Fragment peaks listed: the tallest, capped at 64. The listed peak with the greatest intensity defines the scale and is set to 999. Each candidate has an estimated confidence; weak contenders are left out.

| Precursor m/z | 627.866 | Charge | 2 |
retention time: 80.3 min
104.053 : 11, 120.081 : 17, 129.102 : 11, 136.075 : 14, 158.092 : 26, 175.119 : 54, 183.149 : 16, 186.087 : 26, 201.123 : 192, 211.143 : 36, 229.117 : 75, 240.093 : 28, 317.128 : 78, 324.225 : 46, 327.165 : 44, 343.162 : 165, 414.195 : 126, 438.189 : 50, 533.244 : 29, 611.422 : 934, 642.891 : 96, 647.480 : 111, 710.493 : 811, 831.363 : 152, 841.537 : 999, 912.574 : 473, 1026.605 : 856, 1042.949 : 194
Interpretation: DINAMVPLIIR - 99%
PTMs: none | Calculated mass: 1253.7166 Da | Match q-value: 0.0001 | Species: Chlamydomonas reinhardtii | Stretches of unproven order: D1-I2, P7-I10
Ion assignments:
imm. M 104.05
y1-NH3 158.09
y1 175.12
int(PL-CO) 183.15
int(NA) 186.09
a2 201.12
int(PL) 211.14
b2 229.12
int(NAM) 317.13
b3 343.16
b4 414.20
y5 611.42
y6 710.49
y7 841.54
y8 912.57
y9 1026.61

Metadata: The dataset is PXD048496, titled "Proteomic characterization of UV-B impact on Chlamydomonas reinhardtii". Taxonomy: Chlamydomonas reinhardtii. Sample conditions: material: cells, membrane-enriched pellet; treatment: control (UV-B blocked); time: 16 h; medium: High Salt Medium. Protein digestion was performed with trypsin. What were the spectra measured on? Q Exactive HF.